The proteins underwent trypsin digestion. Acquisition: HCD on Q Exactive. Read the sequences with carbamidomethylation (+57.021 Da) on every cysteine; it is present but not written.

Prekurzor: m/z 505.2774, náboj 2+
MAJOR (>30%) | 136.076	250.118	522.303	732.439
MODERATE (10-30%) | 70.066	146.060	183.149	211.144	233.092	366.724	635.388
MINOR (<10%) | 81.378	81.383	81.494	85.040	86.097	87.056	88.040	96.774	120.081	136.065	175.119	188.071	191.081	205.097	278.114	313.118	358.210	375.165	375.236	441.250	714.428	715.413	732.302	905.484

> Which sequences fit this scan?
NYPIFTVR
Reliability: 99%

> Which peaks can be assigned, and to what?
70.066  immonium P
86.097  immonium L/I
87.056  a1
120.081  immonium F
136.076  immonium Y
175.119  y1
183.149  internal-PI-CO
211.144  internal-PI
250.118  a2
278.114  b2
358.210  y3-NH3
366.724  y6 2+
375.165  b3
375.236  y3
522.303  y4
635.388  y5
714.428  y6-H2O
715.413  y6-NH3
732.439  y6

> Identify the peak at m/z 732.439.
mz=732.439; ion=y6; description=the last 6 residues (PIFTVR), charge 1+